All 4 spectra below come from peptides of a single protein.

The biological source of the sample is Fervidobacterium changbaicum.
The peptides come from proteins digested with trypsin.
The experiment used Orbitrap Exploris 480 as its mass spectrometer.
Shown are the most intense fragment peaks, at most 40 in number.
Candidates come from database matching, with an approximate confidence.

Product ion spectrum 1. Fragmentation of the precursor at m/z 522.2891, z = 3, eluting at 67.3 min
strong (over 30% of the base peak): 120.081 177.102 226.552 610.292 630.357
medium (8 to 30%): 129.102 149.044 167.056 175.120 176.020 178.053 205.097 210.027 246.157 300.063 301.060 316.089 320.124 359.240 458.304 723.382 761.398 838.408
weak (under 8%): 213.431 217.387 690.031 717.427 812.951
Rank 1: VKVVSFGSMGDVLAR
Certainty: 0.99
Could also be: none close
Labelled peaks: 120.081 imm(F), 175.120 y1, 246.157 y2, 359.240 y3, 458.304 y4, 630.357 y6, 717.427 b7, 761.398 y7

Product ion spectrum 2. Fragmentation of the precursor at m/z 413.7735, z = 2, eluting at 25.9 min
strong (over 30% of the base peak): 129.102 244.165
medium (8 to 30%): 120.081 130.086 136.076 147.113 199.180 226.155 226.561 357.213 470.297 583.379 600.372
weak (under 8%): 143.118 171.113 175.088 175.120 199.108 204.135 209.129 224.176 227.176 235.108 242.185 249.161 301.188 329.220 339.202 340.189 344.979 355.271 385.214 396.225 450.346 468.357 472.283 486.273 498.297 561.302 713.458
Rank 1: ILKLDPK
Certainty: 0.99
Could also be: none close
Labelled peaks: 129.102 y1-H2O, 130.086 y1-NH3, 147.113 y1, 199.180 a2, 226.155 y2-H2O, 227.176 b2, 242.185 LK internal, 244.165 y2, 355.271 b3, 357.213 KLD internal, 450.346 b4-H2O, 468.357 b4, 470.297 LKLD internal, 472.283 y4, 583.379 b5, 600.372 y5, 713.458 y6

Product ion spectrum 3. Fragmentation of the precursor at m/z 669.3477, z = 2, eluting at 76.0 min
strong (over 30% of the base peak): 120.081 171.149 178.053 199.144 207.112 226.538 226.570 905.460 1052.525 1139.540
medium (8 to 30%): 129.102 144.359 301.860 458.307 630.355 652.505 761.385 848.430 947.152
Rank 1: VVSFGSMGDVLAR
Certainty: 0.99
Could also be: none close
Labelled peaks: 120.081 imm(F), 171.149 a2, 199.144 b2, 458.307 y4, 630.355 y6, 761.385 y7, 848.430 y8, 905.460 y9, 1052.525 y10, 1139.540 y11

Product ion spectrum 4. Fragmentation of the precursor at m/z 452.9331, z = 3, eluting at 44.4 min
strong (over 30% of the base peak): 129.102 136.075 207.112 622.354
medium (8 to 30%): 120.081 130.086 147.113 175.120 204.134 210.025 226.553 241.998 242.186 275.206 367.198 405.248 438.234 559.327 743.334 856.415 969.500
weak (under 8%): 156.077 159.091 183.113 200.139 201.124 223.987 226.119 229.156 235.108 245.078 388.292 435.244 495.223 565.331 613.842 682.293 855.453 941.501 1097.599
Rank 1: INDRLDEILKK
Certainty: 0.99
Could also be: none close
Labelled peaks: 129.102 y1-H2O, 130.086 y1-NH3, 147.113 y1, 200.139 a2, 275.206 y2, 388.292 y3, 565.331 y9^2, 613.842 y10-NH3^2, 622.354 y10^2, 856.415 b7, 941.501 a8, 969.500 b8
Probably co-isolated: KLYPGLDEAYGK [z=3] - 204.134 y2, 242.186 b2, 367.198 y3, 405.248 b3, 438.234 y4, 559.327 b5

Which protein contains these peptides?
Thiamine ABC transporter substrate-binding protein (CBS1_09250, A0ABX5QUD6).

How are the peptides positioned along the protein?
VKVVSFGSMGDVLAR (52-66), VVSFGSMGDVLAR (54-66), ILKLDPK (303-309), INDRLDEILKK (310-320).

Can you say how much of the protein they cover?
The protein has 327 residues and they cover 33 of them (10%).